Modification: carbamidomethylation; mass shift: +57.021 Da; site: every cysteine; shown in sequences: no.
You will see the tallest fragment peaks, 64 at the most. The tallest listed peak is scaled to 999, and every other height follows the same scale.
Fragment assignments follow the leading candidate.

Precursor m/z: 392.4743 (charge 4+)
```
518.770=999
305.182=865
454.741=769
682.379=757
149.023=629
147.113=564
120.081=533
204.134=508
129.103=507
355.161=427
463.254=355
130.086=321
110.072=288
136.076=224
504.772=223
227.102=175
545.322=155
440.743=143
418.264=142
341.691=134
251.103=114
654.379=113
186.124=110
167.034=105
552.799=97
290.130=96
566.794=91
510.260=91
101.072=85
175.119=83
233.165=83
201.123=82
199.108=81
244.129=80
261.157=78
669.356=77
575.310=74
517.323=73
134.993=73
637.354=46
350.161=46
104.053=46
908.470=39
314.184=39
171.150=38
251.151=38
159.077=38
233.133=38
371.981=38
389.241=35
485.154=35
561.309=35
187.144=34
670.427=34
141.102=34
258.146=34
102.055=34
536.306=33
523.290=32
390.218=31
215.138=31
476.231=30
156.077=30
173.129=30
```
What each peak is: 147.11 -> y1+ | 204.13 -> y2+ | 305.18 -> y3+ | 418.26 -> y4+ | 545.32 -> b4+ | 682.38 -> b5+ | 341.69 -> b5++ | 390.22 -> b6++ | 908.47 -> b7+ | 454.74 -> b7++ | 518.77 -> b8++ | 575.31 -> b9++ | 129.10 -> y1-H2O+ | 130.09 -> y1-NH3+ | 186.12 -> y2-H2O+ | 201.12 -> y4-NH3++ | 510.26 -> b8-NH3++ | 566.79 -> b9-NH3++ | 517.32 -> a4+ | 654.38 -> a5+ | 159.08 -> int TG | 187.14 -> int IT-CO | 199.11 -> int PE-CO | 215.14 -> int IT | 227.10 -> int PE | 233.17 -> int LF-CO | 261.16 -> int LF | 355.16 -> int PEQ | 101.07 -> immonium Q | 102.06 -> immonium E | 110.07 -> immonium H | 120.08 -> immonium F
Possible peptides:
  RQLFHPEQLITGK | 50%
  RQIFHPEQLITGK | 50%
These differ only by I and L, which have the same mass.
Neutral mass: 1565.868 Da

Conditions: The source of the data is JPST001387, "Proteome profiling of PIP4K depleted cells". Species sampled: Homo sapiens. Sample conditions: strain: U2OS; material: cells. Digested with trypsin. Source instrument: Q Exactive.